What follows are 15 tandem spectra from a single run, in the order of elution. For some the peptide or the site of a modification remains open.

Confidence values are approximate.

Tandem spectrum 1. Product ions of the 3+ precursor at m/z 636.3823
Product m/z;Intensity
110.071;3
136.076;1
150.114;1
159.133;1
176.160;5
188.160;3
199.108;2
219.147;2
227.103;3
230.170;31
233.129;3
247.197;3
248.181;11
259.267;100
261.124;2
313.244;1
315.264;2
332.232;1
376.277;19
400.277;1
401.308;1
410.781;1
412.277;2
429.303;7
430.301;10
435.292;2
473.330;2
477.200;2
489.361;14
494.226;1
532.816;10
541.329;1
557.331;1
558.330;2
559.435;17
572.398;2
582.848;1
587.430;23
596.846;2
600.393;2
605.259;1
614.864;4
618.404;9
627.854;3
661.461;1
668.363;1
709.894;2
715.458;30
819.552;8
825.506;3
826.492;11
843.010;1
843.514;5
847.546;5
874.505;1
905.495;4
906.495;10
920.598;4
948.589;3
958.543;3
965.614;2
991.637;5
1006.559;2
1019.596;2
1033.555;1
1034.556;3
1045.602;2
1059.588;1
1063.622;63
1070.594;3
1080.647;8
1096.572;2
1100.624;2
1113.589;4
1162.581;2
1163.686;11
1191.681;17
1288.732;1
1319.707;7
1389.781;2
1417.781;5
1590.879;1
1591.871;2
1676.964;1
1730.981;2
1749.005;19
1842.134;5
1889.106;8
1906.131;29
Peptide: (tmt)-K(tmt)PYTDQPEIK(tmt) with an M+1 precursor (prob. 99%)
Annotation: 136.076 is imm(Y) | 199.108 is int PE-CO | 227.103 is int PE | 230.170 is whole tag | 233.129 is int PY-CO | 261.124 is int PY | 376.277 is y1 | 477.200 is int PYTD | 489.361 is y2 | 559.435 is a1 | 587.430 is b1 | 600.393 is y3-H2O | 605.259 is int PYTDQ | 618.404 is y3 | 715.458 is y4 | 819.552 is a3 | 825.506 is y5-H2O | 826.492 is y5-NH3 | 843.514 is y5 | 847.546 is b3 | 920.598 is a4 | 948.589 is b4 | 958.543 is y6 | 1045.602 is b5-H2O | 1059.588 is y7 | 1063.622 is b5 | 1163.686 is a6 | 1191.681 is b6 | 1288.732 is b7 | 1319.707 is y9 | 1389.781 is a8 | 1417.781 is b8 | 1906.131 is precursor

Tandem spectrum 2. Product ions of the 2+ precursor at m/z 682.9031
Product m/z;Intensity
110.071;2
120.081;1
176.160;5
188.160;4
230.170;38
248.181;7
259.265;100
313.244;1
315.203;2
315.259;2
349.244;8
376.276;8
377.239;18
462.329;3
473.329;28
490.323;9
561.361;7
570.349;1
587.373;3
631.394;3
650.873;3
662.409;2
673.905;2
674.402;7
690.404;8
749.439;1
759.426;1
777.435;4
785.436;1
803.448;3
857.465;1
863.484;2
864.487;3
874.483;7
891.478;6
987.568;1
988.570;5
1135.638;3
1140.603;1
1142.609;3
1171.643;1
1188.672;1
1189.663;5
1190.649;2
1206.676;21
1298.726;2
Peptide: (tmt)-FIAESNPK(tmt) with an M+1 precursor (prob. 99%)
Annotation: 120.081 is imm(F) | 230.170 is whole tag | 349.244 is a1 | 376.276 is y1 | 377.239 is b1 | 462.329 is a2 | 473.329 is y2 | 490.323 is b2 | 561.361 is b3 | 570.349 is y3-NH3 | 587.373 is y3 | 662.409 is a4 | 674.402 is y4 | 690.404 is b4 | 749.439 is a5 | 759.426 is b5-H2O | 777.435 is b5 | 785.436 is y5-H2O | 803.448 is y5 | 857.465 is y6-NH3 | 863.484 is a6 | 864.487 is a6 isotope | 874.483 is y6 | 891.478 is b6 | 987.568 is y7 | 988.570 is y7 isotope

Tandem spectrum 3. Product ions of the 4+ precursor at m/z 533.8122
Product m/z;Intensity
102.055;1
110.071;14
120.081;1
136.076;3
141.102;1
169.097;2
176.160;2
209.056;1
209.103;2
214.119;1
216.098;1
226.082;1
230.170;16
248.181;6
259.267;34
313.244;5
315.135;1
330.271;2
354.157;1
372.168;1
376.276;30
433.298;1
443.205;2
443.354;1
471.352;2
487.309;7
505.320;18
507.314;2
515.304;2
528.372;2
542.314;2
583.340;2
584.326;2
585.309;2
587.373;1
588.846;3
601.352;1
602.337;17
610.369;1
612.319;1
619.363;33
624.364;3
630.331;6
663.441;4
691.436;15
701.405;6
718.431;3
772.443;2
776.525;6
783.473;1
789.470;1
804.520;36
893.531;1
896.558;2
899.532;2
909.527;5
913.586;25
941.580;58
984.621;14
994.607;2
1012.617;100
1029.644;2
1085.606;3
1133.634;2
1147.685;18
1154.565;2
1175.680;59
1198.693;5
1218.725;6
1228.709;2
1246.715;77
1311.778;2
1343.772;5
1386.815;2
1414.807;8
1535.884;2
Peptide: K(tmt)IGYLHAYAPAVNEK(tmt) (prob. 75%); or (tmt)-KIGYLHAYAPAVNEK(tmt) (prob. 25%)
Localization is not certain.
Annotation (best match): 102.055 is imm(E) | 110.071 is imm(H) | 136.076 is imm(Y) | 141.102 is int AP-CO | 169.097 is int AP | 209.103 is int HA | 214.119 is int VN | 230.170 is whole tag | 330.271 is a1 | 372.168 is int HAY | 376.276 is y1 | 443.205 is int HAYA | 443.354 is a2 | 471.352 is b2 | 487.309 is y2-H2O | 505.320 is y2 | 528.372 is b3 | 601.352 is y3-H2O | 602.337 is y3-NH3 | 619.363 is y3 | 663.441 is a4 | 691.436 is b4 | 701.405 is y4-NH3 | 718.431 is y4 | 772.443 is y5-NH3 | 776.525 is a5 | 789.470 is y5 | 804.520 is b5 | 913.586 is a6 | 941.580 is b6 | 984.621 is a7 | 994.607 is b7-H2O | 1012.617 is b7 | 1147.685 is a8 | 1175.680 is b8 | 1218.725 is a9 | 1228.709 is b9-H2O | 1246.715 is b9 | 1343.772 is b10 | 1386.815 is a11 | 1414.807 is b11

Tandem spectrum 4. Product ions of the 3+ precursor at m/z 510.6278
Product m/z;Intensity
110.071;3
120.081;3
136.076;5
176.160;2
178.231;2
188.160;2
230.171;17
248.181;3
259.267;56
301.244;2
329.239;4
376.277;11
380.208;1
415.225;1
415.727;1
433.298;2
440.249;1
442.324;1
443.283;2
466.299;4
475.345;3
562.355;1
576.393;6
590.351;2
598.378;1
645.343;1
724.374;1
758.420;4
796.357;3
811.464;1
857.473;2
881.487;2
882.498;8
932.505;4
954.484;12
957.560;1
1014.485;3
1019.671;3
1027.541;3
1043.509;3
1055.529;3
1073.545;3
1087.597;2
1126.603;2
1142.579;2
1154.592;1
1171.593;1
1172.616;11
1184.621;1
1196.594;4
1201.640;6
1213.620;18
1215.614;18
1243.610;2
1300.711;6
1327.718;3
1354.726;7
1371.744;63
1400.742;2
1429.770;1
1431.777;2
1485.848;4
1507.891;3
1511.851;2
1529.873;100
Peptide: (tmt)-VNFVQDTVK(tmt) with a sodium ion in place of a proton (+21.982 Da); the site is not settled (prob. 40%); or none of these (prob. 60%)
Annotation: 120.081 is imm(F) | 230.171 is whole tag | 301.244 is a1 | 329.239 is b1 | 376.277 is y1 | 443.283 is b2 | 475.345 is y2 | 562.355 is a3 | 576.393 is y3 | 590.351 is b3 | 954.484 is b6 | 1027.541 is a7 | 1055.529 is b7 | 1087.597 is y7 | 1184.621 is y8-NH3 | 1201.640 is y8 | 1529.873 is precursor

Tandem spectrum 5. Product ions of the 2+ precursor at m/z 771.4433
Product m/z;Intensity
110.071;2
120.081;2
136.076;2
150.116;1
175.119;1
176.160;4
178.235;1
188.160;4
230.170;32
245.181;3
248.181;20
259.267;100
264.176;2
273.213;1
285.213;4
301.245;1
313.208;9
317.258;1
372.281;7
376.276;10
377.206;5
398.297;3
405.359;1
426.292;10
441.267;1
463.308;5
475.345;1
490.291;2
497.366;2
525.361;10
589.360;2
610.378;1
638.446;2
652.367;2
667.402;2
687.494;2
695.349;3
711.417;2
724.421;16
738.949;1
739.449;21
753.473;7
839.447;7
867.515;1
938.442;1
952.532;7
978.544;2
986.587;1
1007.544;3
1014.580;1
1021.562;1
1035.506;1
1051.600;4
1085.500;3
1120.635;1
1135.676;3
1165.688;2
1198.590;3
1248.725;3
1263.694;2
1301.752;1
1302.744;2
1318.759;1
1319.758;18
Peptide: (tmt)-M(ox)IVIDGGFSK(tmt) with an M+1 precursor (prob. 99%)
Annotation: 120.081 is imm(F) | 230.170 is whole tag | 376.276 is y1 | 377.206 is b1 | 426.292 is b2-CH4SO | 463.308 is y2 | 490.291 is b2 | 525.361 is b3-CH4SO | 589.360 is b3 | 610.378 is y3 | 638.446 is b4-CH4SO | 667.402 is y4 | 724.421 is y5 | 738.949 is precursor-CH4SO++ | 739.449 is precursor-CH4SO++ isotope | 753.473 is b5-CH4SO | 839.447 is y6 | 867.515 is b7-CH4SO | 952.532 is y7 | 1014.580 is b8-CH4SO | 1051.600 is y8

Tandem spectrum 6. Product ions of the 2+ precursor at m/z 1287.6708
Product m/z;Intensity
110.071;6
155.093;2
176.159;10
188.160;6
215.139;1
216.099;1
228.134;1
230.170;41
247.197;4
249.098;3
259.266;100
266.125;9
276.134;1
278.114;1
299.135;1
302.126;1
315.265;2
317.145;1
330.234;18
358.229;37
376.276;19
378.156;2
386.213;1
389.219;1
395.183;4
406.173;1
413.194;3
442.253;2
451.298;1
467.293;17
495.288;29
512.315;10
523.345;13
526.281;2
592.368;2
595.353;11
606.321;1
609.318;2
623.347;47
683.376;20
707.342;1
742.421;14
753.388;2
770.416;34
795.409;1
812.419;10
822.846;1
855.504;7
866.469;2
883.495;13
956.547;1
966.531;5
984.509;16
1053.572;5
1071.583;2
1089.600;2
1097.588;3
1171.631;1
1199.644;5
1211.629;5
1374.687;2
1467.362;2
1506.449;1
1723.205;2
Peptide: (tmt)-QHQFITSQYNITAEC(cam)FK(tmt) with an M+1 precursor (prob. 99%)
Annotation: 110.071 is imm(H) | 215.139 is int IT | 216.099 is int SQ | 228.134 is int NI | 230.170 is whole tag | 266.125 is int HQ | 276.134 is int QF | 278.114 is int YN | 299.135 is int TSQ-H2O | 317.145 is int TSQ | 330.234 is a1 | 358.229 is b1 | 376.276 is y1 | 389.219 is int QFI | 406.173 is int QYN | 413.194 is int HQF | 467.293 is a2 | 495.288 is b2 | 523.345 is y2 | 526.281 is int HQFI | 595.353 is a3 | 606.321 is y8++ | 623.347 is b3 | 683.376 is y3 | 742.421 is a4 | 753.388 is b4-NH3 | 770.416 is b4 | 812.419 is y4 | 855.504 is a5 | 866.469 is b5-NH3 | 883.495 is b5 | 966.531 is b6-H2O | 984.509 is y6 | 1053.572 is b7-H2O | 1071.583 is b7 | 1097.588 is y7 | 1199.644 is b8 | 1211.629 is y8 | 1374.687 is y9

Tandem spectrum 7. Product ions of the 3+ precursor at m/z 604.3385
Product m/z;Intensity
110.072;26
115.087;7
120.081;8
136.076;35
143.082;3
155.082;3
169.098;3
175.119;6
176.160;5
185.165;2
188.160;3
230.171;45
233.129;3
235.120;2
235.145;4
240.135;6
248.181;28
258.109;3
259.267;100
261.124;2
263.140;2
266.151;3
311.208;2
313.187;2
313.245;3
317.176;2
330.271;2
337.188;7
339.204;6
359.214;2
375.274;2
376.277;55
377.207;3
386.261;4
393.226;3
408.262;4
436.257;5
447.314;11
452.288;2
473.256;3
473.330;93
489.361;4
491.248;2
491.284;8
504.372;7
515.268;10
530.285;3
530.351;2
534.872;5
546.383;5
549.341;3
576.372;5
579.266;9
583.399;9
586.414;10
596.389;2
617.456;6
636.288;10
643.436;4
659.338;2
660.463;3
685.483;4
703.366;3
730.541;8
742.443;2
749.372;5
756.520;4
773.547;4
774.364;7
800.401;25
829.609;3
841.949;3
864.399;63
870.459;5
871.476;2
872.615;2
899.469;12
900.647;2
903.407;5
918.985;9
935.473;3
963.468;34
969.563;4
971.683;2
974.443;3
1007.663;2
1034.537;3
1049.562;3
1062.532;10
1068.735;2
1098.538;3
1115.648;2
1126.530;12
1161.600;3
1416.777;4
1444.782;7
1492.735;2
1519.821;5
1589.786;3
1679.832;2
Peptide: (tmt)-M(ox)SN(deam)GLDVYVLPK(tmt) (prob. 98%)
Annotation: 136.076 is imm(Y) | 230.171 is whole tag | 376.277 is y1 | 377.207 is b1 | 473.330 is y2 | 491.248 is int LDVY | 515.268 is b3-CH4SO | 579.266 is b3 | 586.414 is y3 | 636.288 is b4 | 685.483 is y4 | 749.372 is b5 | 800.401 is b6-CH4SO | 864.399 is b6 | 899.469 is b7-CH4SO | 935.473 is a7 | 963.468 is b7 | 1062.532 is b8-CH4SO | 1098.538 is a8 | 1126.530 is b8 | 1161.600 is b9-CH4SO

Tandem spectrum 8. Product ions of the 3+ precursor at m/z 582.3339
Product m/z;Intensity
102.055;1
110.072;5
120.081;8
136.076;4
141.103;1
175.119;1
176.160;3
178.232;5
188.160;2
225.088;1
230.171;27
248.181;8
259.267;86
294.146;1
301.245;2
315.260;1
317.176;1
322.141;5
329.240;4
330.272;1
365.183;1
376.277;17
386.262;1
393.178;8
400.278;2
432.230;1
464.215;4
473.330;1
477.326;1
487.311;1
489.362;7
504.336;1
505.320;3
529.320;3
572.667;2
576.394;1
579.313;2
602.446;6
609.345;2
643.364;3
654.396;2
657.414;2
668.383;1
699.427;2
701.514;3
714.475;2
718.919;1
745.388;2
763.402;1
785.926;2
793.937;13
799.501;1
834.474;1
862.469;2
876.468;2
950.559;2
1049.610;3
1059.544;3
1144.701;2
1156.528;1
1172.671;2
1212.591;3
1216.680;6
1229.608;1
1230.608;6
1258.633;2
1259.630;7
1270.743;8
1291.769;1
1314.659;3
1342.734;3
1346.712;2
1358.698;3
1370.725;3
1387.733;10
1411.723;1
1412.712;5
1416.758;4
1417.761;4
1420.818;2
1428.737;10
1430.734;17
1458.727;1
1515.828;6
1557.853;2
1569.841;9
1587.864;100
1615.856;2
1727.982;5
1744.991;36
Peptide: no reliable match

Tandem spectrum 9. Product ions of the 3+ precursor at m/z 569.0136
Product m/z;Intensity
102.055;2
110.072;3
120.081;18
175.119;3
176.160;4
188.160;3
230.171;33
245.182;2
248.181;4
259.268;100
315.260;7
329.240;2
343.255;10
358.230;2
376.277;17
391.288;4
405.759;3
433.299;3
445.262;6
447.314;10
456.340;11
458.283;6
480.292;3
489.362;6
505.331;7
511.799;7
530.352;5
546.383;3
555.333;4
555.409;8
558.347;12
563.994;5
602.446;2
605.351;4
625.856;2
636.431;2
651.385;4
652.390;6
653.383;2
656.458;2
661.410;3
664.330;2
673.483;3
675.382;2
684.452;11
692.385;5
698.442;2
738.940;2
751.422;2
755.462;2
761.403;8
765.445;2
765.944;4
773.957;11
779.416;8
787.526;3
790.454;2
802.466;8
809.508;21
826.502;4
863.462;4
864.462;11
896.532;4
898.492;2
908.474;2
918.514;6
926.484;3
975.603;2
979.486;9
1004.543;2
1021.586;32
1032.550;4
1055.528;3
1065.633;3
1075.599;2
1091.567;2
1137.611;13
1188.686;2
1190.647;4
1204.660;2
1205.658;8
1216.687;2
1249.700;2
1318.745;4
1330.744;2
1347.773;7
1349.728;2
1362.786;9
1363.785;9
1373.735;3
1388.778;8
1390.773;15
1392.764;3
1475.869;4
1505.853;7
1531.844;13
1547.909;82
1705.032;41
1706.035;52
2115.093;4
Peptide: (tmt)-ILVEPDNALLK(tmt), carrying a sodium ion in place of a proton (+21.982 Da) at an undetermined site (prob. 90%)
Annotation: 102.055 is imm(E) | 230.171 is whole tag | 245.182 is y2++ | 315.260 is a1 | 343.255 is b1 | 376.277 is y1 | 456.340 is b2 | 489.362 is y2 | 555.409 is b3 | 602.446 is y3 | 656.458 is y4-NH3 | 673.483 is y4 | 684.452 is b4 | 787.526 is y5 | 918.514 is b6 | 1021.586 is y7 | 1032.550 is b7 | 1188.686 is a9 | 1216.687 is b9 | 1249.700 is y9 | 1362.786 is y10 | 1363.785 is y10 isotope | 1705.032 is precursor | 1706.035 is precursor isotope

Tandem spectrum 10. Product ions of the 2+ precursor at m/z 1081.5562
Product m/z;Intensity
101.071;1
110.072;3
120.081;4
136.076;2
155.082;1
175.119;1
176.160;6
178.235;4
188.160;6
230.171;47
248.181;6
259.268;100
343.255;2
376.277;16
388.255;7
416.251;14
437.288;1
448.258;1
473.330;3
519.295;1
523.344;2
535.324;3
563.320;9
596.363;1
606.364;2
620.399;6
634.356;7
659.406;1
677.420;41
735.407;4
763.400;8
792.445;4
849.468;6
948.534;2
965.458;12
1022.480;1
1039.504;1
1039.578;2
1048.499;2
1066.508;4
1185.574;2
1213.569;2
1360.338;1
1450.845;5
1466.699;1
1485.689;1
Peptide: (tmt)-WFAESDTFVGN(deam)GPFK(tmt) with an M+1 precursor (prob. 90%)
Annotation: 120.081 is imm(F) | 155.082 is int GP | 230.171 is whole tag | 376.277 is y1 | 388.255 is a1 | 416.251 is b1 | 523.344 is y2 | 535.324 is a2 | 563.320 is b2 | 606.364 is a3 | 620.399 is y3 | 634.356 is b3 | 659.406 is y4-H2O | 677.420 is y4 | 735.407 is a4 | 763.400 is b4 | 792.445 is y5 | 849.468 is y6 | 948.534 is y7 | 965.458 is b6 | 1048.499 is b7-H2O | 1066.508 is b7 | 1185.574 is a8 | 1213.569 is b8

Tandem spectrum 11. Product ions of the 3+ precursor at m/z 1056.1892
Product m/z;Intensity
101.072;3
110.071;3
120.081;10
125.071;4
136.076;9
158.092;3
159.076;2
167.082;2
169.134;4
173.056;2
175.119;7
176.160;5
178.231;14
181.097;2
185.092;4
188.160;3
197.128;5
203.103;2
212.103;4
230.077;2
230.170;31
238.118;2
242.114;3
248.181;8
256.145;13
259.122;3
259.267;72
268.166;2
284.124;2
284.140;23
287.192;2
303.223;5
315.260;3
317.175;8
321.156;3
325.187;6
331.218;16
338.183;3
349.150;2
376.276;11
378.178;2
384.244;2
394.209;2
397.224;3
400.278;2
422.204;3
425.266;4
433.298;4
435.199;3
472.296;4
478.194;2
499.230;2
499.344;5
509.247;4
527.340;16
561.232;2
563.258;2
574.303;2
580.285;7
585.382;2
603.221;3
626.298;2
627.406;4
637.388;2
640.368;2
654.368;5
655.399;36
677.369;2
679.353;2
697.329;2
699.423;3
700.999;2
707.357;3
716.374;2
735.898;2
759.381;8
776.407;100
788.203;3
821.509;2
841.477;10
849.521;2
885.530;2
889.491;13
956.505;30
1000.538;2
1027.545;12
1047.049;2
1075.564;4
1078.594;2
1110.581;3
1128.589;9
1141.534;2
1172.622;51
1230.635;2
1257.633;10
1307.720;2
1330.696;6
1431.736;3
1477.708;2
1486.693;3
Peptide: (tmt)-TPVQWDATEN(deam)GGFTTGTPWIPVAGNYR with an M+1 precursor (prob. 90%)
Annotation: 101.072 is imm(Q) | 120.081 is imm(F) | 136.076 is imm(Y) | 158.092 is y1-NH3 | 159.076 is int TG | 169.134 is int PV-CO | 173.056 is int N(deam)G | 175.119 is y1 | 185.092 is int TT-H2O | 197.128 is int PV | 203.103 is int TT | 230.077 is int N(deam)GG | 230.170 is whole tag | 256.145 is int PW-CO | 268.166 is int PVA | 284.140 is int PW | 303.223 is a1 | 321.156 is y2-NH3 | 325.187 is int PVQ | 331.218 is b1 | 338.183 is y2 | 397.224 is int PWI | 400.278 is a2 | 435.199 is y3-NH3 | 499.344 is a3 | 509.247 is y4 | 527.340 is b3 | 563.258 is y5-NH3 | 580.285 is y5 | 626.298 is int PVQWD | 627.406 is a4 | 637.388 is b4-H2O | 655.399 is b4 | 679.353 is y6 | 697.329 is int PVQWDA | 716.374 is y13++ | 759.381 is y7-NH3 | 776.407 is y7 | 841.477 is b5 | 889.491 is y8 | 956.505 is b6 | 1027.545 is b7 | 1075.564 is y9 | 1110.581 is b8-H2O | 1128.589 is b8 | 1172.622 is y10 | 1257.633 is b9 | 1330.696 is y12 | 1431.736 is y13 | 1486.693 is b12

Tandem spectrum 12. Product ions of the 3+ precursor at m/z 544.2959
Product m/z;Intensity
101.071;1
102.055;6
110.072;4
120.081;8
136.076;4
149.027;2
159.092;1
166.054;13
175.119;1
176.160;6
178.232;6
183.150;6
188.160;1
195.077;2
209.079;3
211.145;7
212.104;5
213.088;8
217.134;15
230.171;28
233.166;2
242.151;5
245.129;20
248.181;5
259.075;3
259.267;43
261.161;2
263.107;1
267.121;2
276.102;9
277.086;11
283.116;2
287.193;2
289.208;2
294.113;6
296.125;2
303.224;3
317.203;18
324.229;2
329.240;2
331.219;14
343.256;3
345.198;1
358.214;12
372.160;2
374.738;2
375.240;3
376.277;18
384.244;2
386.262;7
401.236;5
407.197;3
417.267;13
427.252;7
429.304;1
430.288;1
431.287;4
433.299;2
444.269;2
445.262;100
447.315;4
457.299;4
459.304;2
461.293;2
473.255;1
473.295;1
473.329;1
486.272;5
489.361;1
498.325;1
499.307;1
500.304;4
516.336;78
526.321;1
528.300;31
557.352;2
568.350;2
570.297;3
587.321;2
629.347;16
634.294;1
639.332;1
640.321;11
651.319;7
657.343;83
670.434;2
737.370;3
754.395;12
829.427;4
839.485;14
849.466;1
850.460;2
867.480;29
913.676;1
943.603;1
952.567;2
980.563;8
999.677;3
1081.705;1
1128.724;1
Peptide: (tmt)-SPNEPLLPFLQM(ox) (prob. 99%)
Annotation: 101.071 is imm(Q) | 102.055 is imm(E) | 120.081 is imm(F) | 166.054 is y1 | 230.171 is whole tag | 276.102 is y2-H2O | 277.086 is y2-NH3 | 289.208 is a1 | 294.113 is y2 | 317.203 is b1 | 324.229 is int PLL | 358.214 is int LPF | 386.262 is a2 | 407.197 is y3 | 486.272 is int PFLQ | 500.304 is a3 | 528.300 is b3 | 568.350 is int PLLPF | 587.321 is y5-CH4SO | 629.347 is a4 | 634.294 is y5-NH3 | 639.332 is b4-H2O | 640.321 is b4-NH3 | 651.319 is y5 | 657.343 is b4 | 737.370 is b5-NH3 | 754.395 is b5 | 839.485 is a6 | 849.466 is b6-H2O | 850.460 is b6-NH3 | 867.480 is b6 | 952.567 is a7 | 980.563 is b7

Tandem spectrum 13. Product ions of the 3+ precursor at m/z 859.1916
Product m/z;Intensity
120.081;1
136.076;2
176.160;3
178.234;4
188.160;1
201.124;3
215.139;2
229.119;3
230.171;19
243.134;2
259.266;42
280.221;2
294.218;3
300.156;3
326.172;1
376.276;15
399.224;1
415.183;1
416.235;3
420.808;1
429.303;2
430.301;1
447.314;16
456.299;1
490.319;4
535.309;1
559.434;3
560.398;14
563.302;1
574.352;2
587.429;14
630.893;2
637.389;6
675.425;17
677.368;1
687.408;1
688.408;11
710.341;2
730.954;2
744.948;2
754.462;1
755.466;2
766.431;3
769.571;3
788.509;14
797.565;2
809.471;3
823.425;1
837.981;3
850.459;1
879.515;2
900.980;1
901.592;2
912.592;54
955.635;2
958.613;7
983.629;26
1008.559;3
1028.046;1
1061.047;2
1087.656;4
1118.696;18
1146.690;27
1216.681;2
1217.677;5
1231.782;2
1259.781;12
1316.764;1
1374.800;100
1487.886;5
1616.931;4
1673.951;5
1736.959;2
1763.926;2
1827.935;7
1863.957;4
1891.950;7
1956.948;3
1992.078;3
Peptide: (tmt)-K(tmt)PIDAYLDIEGIIDIAK(tmt) with an M+1 precursor (prob. 90%)
Annotation: 136.076 is imm(Y) | 201.124 is int ID-CO | 215.139 is int IE-CO | 229.119 is int ID | 230.171 is whole tag | 243.134 is int IE | 294.218 is b1++ | 300.156 is int IDA | 326.172 is int PID | 376.276 is y1 | 399.224 is int GIID | 415.183 is int DIEG | 429.303 is y2-H2O | 447.314 is y2 | 559.434 is a1 | 560.398 is y3 | 587.429 is b1 | 675.425 is y4 | 769.571 is a3 | 788.509 is y5 | 797.565 is b3 | 901.592 is y6 | 912.592 is b4 | 955.635 is a5 | 958.613 is y7 | 983.629 is b5 | 1087.656 is y8 | 1118.696 is a6 | 1146.690 is b6 | 1231.782 is a7 | 1259.781 is b7 | 1374.800 is b8 | 1487.886 is b9 | 1616.931 is b10 | 1673.951 is b11

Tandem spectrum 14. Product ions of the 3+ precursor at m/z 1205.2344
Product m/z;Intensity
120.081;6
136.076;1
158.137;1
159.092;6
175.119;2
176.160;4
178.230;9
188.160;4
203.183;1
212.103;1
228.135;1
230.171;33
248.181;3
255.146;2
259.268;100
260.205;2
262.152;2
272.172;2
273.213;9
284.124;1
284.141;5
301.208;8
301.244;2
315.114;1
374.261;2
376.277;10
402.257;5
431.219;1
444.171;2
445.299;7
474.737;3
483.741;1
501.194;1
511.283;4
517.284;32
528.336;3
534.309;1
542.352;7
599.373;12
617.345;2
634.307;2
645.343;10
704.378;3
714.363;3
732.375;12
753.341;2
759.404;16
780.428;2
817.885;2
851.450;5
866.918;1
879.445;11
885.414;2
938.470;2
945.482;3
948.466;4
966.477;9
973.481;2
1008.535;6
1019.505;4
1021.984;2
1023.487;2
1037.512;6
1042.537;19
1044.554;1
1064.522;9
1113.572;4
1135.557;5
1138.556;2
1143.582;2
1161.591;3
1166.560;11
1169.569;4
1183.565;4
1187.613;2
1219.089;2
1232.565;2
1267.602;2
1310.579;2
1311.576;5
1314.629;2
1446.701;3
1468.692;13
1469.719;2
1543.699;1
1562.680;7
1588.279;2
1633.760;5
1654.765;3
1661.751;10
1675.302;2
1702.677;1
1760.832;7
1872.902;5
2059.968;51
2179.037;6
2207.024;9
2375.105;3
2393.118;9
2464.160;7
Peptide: (tmt)-SSEGFN(deam)SASDDNVIIGNVAFYGATSGEAYINGR with an M+1 precursor (prob. 10%); or (tmt)-SSEGFNSASDDNVIIGN(deam)VAFYGATSGEAYINGR with an M+1 precursor (prob. 10%); or (tmt)-SSEGFNSASDDN(deam)VIIGNVAFYGATSGEAYINGR with an M+1 precursor (prob. 10%); or none of these (prob. 70%)
Annotation (best match): 120.081 is imm(F) | 136.076 is imm(Y) | 175.119 is y1 | 230.171 is whole tag | 431.219 is y8-H2O++ | 474.737 is y9-H2O++ | 483.741 is y9++ | 753.341 is y14++ | 879.445 is y8 | 948.466 is y9-H2O | 966.477 is y9 | 1138.556 is y11 | 1143.582 is y22++

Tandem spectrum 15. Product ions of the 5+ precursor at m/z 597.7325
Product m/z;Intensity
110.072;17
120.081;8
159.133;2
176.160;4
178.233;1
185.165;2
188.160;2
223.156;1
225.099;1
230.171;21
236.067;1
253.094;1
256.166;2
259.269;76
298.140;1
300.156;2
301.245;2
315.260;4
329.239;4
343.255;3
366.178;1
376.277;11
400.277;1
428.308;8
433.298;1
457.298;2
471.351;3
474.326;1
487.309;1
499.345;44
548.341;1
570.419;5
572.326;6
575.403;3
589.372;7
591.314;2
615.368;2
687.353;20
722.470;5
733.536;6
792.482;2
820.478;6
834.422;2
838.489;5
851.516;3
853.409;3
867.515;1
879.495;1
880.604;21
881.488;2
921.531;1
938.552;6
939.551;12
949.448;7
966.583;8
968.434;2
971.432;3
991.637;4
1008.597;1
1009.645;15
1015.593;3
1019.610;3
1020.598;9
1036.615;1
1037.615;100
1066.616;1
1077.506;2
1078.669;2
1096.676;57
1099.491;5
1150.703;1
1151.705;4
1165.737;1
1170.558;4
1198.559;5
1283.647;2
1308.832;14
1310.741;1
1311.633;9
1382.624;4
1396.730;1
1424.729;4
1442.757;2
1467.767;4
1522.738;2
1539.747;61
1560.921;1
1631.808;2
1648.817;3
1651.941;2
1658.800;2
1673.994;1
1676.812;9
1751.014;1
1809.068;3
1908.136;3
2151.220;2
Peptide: (tmt)-LGGDDFDQVIIDHLVSEFK(tmt)K(tmt) + a sodium ion in place of a proton (+21.982 Da) (site open) (prob. 90%)
Annotation: 110.072 is imm(H) | 120.081 is imm(F) | 225.099 is int DH-CO | 230.171 is whole tag | 253.094 is int DH | 315.260 is a1 | 343.255 is b1 | 366.178 is int IDH | 376.277 is y1 | 400.277 is b2 | 457.298 is b3 | 572.326 is b4 | 589.372 is y6-H2O++ | 687.353 is b5 | 733.536 is y2 | 834.422 is b6 | 880.604 is y3 | 971.432 is b7 | 991.637 is y4-H2O | 1009.645 is y4 | 1078.669 is y5-H2O | 1096.676 is y5 | 1099.491 is b8 | 1170.558 is a9 | 1198.559 is b9 | 1283.647 is a10 | 1308.832 is y7 | 1311.633 is b10 | 1396.730 is a11 | 1424.729 is b11 | 1522.738 is b12-NH3 | 1539.747 is b12 | 1560.921 is y9 | 1648.817 is a13 | 1658.800 is b13-H2O | 1673.994 is y10 | 1676.812 is b13 | 2151.220 is y14

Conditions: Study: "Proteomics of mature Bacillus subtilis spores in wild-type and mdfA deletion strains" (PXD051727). This one is from Bacillus subtilis PY79. Conditions of this sample: strain: PY79; material: mature spores; extract: high pH reversed-phase peptide fraction; fraction: 5. Peptides were produced with trypsin as the protease. Instrument of acquisition: Orbitrap Fusion.